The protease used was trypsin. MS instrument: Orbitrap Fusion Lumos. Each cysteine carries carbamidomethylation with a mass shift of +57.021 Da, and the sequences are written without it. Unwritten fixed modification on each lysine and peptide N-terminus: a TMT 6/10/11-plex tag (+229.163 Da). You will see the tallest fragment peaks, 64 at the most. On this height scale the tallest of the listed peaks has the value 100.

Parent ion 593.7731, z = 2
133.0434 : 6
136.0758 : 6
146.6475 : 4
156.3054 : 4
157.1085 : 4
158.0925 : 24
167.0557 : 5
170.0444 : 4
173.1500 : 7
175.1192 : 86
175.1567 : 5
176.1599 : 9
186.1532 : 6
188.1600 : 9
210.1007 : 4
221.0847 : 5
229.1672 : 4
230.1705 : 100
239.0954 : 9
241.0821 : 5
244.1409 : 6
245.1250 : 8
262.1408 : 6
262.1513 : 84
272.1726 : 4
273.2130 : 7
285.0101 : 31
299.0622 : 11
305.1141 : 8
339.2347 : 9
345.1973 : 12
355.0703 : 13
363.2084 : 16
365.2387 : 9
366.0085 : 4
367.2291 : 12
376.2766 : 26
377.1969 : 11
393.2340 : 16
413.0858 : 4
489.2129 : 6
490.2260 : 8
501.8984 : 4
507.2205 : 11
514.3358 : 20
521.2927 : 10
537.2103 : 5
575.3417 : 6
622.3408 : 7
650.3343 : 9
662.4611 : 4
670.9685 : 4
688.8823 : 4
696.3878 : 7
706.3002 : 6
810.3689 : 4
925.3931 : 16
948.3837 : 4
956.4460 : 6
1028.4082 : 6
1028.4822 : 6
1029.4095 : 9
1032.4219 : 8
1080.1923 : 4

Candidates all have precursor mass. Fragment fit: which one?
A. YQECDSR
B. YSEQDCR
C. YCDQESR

Final answer: A, YQECDSR. A count of matched b and y ions gives 8 for A, 2 for B and 4 for C.

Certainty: very strong
Fragment matches: 230.17 (intact tag), 175.12 (y1+), 262.15 (y2+), 158.09 (y1-NH3+), 393.23 (b1+), 925.39 (b5+), 521.29 (b2+), 365.24 (a1+), 650.33 (b3+), 245.13 (y2-NH3+), 622.34 (a3+), 244.14 (y2-H2O+), 136.08 (imm. Y), 133.04 (imm. C(cam)), 537.21 (y4+), 810.37 (b4+), 157.11 (y1-H2O+)